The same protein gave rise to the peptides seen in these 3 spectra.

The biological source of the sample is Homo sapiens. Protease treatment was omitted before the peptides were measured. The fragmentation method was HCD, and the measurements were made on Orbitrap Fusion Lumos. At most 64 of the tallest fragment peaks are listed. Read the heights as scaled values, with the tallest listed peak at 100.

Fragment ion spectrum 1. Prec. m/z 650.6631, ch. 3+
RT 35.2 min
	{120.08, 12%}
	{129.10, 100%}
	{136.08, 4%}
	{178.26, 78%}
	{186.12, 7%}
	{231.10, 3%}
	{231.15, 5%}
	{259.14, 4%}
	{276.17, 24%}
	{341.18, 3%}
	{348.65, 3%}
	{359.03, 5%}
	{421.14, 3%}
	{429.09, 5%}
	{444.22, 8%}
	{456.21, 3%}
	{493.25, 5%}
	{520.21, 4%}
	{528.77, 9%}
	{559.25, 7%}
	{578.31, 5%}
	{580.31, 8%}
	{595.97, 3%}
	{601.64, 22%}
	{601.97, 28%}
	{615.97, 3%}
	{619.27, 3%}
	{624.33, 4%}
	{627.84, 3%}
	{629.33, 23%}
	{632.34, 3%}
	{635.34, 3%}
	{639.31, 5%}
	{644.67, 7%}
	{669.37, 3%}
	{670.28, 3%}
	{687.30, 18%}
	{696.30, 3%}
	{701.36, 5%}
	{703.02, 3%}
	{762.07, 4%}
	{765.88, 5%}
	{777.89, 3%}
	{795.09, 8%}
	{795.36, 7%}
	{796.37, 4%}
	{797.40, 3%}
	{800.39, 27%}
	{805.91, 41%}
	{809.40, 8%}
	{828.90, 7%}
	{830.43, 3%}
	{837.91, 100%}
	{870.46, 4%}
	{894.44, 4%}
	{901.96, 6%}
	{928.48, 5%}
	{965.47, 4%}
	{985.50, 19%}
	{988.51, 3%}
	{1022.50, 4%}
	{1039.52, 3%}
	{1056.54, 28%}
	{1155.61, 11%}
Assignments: y2 (231.10), y4 (444.22), y5 (559.25), y6 (687.30), y7 (800.39), y8 (928.48), y9 (985.50), y9(2+) (493.25), y10 (1056.54), y10(2+) (528.77), y11 (1155.61), y11(2+) (578.31), y12(2+) (627.84), y13(2+) (701.36), y14(2+) (765.88), y15(2+) (809.40), y16(2+) (837.91), y17(2+) (901.96), y17(3+) (601.64), b2 (276.17), b6 (696.30), b6(2+) (348.65), b8 (894.44), b9 (965.47), b10 (1022.50), b12(2+) (632.34), y6-NH3 (670.28), y10-NH3 (1039.52), y16-CH4SO(2+) (805.91), y16-H2O(2+) (828.90), b2-NH3 (259.14), precursor-CH4SO(3+) (629.33), internal-KG (186.12), internal-GSEM[Oxidation] (421.14), imm. F (120.08), y17(3+) M+1 (601.97)
Sequence: FKGSEM[Oxidation]VVAGKLQDRGPD
How sure: high
Also possible: -

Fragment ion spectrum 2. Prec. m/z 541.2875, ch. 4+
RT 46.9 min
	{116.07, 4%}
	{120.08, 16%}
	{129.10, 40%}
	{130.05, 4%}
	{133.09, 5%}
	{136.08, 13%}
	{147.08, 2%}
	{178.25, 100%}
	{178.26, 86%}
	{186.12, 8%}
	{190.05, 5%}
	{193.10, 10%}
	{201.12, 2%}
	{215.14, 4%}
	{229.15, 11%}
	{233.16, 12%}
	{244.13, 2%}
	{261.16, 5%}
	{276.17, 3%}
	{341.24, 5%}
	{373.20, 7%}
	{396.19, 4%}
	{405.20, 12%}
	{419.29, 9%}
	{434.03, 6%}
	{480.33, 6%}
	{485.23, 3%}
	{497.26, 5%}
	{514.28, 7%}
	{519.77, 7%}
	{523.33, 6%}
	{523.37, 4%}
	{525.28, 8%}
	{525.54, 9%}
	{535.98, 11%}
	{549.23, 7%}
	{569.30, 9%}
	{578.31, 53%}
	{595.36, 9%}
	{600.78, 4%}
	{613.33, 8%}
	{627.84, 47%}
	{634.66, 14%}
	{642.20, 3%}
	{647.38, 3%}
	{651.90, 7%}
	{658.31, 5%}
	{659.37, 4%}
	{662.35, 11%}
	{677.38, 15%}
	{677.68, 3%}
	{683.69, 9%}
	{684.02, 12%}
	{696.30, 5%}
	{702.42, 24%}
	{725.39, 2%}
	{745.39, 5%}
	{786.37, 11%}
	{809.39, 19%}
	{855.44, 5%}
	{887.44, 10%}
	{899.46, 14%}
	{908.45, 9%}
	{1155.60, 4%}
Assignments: y6 (658.31), y7 (786.37), y8 (899.46), y9(2+) (514.28), y11 (1155.60), y11(2+) (578.31), y12(2+) (627.84), y13(2+) (677.38), y17(2+) (887.44), y18(3+) (634.66), y19(3+) (683.69), b2 (261.16), b6 (662.35), b7 (809.39), b7(2+) (405.20), b8 (908.45), y11-H2O(2+) (569.30), y17-CH4SO(2+) (855.44), b3-H2O(2+) (186.12), b7-CH4SO (745.39), b7-H2O(2+) (396.19), a2 (233.16), precursor-CH4SO(4+) (525.28), imm. F (120.08), precursor-CH4SO(4+) M+1 (525.54), y19(3+) M+1 (684.02)
Sequence: LFKGSEM[Oxidation]VVAGKLQDRGPDV
How sure: high
Also possible: -

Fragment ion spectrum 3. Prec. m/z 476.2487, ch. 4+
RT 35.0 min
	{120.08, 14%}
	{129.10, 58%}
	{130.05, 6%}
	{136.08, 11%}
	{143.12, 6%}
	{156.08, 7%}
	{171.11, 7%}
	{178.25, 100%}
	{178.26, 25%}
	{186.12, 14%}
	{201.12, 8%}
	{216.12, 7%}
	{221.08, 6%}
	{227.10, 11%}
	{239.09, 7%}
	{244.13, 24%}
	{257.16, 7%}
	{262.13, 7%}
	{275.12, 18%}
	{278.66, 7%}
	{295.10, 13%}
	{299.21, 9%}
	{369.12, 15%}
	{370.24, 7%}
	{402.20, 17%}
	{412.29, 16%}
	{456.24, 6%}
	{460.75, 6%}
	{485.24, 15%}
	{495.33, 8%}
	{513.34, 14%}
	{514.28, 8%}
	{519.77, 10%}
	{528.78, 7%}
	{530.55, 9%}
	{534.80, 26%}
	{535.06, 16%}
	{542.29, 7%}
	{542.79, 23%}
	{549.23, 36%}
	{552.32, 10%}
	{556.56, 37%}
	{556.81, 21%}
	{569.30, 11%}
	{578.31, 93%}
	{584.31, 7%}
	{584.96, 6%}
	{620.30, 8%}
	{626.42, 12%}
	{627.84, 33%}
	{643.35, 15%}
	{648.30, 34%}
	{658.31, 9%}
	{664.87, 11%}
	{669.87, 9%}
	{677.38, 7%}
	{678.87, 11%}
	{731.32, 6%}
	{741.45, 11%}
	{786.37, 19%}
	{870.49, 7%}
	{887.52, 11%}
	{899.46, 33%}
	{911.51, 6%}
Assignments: y6 (658.31), y7 (786.37), y8 (899.46), y9(2+) (514.28), y10(2+) (542.79), y11(2+) (578.31), y12(2+) (627.84), y13(2+) (677.38), b2 (186.12), b4 (402.20), b5 (549.23), b5(2+) (275.12), b6 (648.30), y11-H2O(2+) (569.30), b5-CH4SO (485.24), b6-CH4SO (584.31), a6 (620.30), internal-AGK (257.16), internal-GKL (299.21), internal-KLQ (370.24)
Sequence: KGSEM[Oxidation]VVAGKLQDRGPDV
How sure: high
Also possible: -

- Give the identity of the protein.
  Inter-alpha-trypsin inhibitor heavy chain H4 (ITIH4, Q14624).

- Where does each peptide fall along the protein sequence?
  LFKGSEMVVAGKLQDRGPDV (485-504), FKGSEMVVAGKLQDRGPD (486-503), KGSEMVVAGKLQDRGPDV (487-504).

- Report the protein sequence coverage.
  The peptides cover 20 of the 930 residues, i.e. 2%.